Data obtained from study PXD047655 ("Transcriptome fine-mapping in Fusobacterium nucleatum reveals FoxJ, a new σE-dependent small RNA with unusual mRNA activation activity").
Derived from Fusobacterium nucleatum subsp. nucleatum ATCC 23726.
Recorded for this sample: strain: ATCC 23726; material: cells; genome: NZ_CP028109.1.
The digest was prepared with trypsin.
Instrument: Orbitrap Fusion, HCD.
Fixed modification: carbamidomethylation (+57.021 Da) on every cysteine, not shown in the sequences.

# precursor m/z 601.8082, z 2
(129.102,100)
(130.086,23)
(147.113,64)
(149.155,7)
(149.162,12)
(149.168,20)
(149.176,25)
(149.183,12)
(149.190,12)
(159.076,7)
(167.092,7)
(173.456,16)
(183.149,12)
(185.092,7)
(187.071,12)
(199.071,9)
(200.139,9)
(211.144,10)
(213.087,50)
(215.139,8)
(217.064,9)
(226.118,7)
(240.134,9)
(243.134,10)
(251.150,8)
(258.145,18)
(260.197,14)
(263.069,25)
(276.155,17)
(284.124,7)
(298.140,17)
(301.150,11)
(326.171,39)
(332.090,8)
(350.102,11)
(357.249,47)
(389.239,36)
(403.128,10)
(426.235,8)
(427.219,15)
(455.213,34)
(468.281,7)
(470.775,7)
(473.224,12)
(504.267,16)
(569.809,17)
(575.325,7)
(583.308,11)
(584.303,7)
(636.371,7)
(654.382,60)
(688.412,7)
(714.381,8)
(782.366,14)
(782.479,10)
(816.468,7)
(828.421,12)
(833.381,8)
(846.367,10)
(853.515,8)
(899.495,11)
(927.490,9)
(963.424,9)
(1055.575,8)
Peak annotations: [(147.113, "y1 +K"), (260.197, "y2 +L"), (357.249, "y3 +P"), (654.382, "y6 +PAE"), (782.479, "y7 +K"), (853.515, "y8 +A"), (470.775, "y9^2 +S"), (1055.575, "y10 +D"), (263.069, "b2 +M[Oxidation]D"), (350.102, "b3 +S"), (846.367, "b8"), (129.102, "y1-18"), (130.086, "y1-17"), (468.281, "y4-18"), (636.371, "y6-18"), (199.071, "b2-64"), (332.090, "b3-18"), (403.128, "b4-18"), (782.366, "b8-64"), (569.809, "p-64^2"), (298.140, "int. PAE"), (426.235, "int. KPAE")]
Call: M[Oxidation]DSAKPAEPLK
Chance of being right: 99%
Formula: C51H87N13O18S; Calculated monoisotopic mass: 1201.6013 Da; Precursor mass error: +0.5 ppm; Neutral mass: 1201.602 Da; Order taken from the database: P6-E8